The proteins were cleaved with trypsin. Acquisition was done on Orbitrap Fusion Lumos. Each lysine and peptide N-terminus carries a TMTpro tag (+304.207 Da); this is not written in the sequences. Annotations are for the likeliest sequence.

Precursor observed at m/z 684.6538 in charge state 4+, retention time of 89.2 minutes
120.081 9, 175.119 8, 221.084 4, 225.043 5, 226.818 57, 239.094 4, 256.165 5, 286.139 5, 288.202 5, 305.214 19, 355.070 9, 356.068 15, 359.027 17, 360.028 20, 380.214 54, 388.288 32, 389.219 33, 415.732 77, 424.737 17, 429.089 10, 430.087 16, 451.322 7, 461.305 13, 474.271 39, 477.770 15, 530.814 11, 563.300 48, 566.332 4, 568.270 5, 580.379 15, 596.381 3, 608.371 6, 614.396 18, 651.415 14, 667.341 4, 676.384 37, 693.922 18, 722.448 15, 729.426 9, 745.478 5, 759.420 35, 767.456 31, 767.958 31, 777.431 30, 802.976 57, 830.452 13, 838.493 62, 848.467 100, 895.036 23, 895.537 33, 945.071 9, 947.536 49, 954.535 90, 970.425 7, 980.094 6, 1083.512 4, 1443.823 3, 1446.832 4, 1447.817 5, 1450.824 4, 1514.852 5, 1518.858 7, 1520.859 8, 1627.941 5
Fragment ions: 175.119 (y1 +R), 288.202 (y2 +L), 614.396 (y5 +QVV), 729.426 (y6 +D), 954.535 (y8 +PQ), 477.770 (y8^2+), 693.922 (y9^2+ +K), 767.456 (y10^2+ +F), 802.976 (y11^2+ +A), 838.493 (y12^2+ +A), 895.036 (y13^2+ +L), 980.094 (y15^2+ +AV), 563.300 (b2 +EE), 676.384 (b3 +I), 777.431 (b4 +T), 848.467 (b5 +A), 947.536 (b6 +V), 759.420 (b4-H2O), 830.452 (b5-H2O), 256.165 (internal-LAA), 568.270 (internal-PQDQV), 580.379 (internal-FK), 651.415 (internal-AFK), 667.341 (internal-PQDQVV), 722.448 (internal-AAFK), 120.081 (Imm-F), 305.214 (tag ion), 767.958 (y10^2+ iso1), 895.537 (y13^2+ iso1)
Top hit: EEITAVLAAFKPQDQVVLR
Posterior probability: 99%
PTMs: only the fixed ones | Theoretical neutral mass: 2734.5878 Da | Precursor mass error: -0.6 ppm | Share of listed intensity explained: 61% | Bond coverage: 14 of 18